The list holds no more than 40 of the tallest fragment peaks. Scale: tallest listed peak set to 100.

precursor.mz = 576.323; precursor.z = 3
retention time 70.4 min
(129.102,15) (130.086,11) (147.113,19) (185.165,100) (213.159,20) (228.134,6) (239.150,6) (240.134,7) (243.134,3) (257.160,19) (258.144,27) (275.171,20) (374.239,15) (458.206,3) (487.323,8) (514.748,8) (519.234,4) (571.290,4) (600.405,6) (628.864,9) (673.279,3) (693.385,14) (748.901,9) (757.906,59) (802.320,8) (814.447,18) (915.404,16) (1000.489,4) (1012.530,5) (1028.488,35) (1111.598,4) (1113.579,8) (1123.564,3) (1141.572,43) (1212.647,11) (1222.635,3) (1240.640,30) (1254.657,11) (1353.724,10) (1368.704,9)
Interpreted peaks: y1+ 147.113, y2+ 275.171, y3+ 374.239, y4+ 487.323, y5+ 600.405, y10++ 628.864, y11++ 693.385, y12++ 757.906, y13++ 814.447, b2+ 213.159, b10+ 1240.640, b11+ 1353.724, y1-H2O+ 129.102, y1-NH3+ 130.086, y2-H2O+ 257.160, y2-NH3+ 258.144, y12-H2O++ 748.901, b10-H2O+ 1222.635, a2+ 185.165, a10+ 1212.647, int. VQ 228.134, int. IE 243.134
Likeliest peptide: VIEEEREELLLVQK
Conf.: confident
Next best: none in contention
Molecular formula: C76H131N19O26; Share of listed intensity explained: 71%; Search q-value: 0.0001; Source protein: Uncharacterized protein (AXG93_4751s1330, A0A176VHF4); Taxon: Marchantia polymorpha; Neutral mass: 1725.947 Da; Order not shown by the fragments: E5-L9

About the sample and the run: Sampled organism(s): Marchantia polymorpha. Protease used: trypsin. Fragment spectra were generated by HCD and measured on Orbitrap Exploris 480.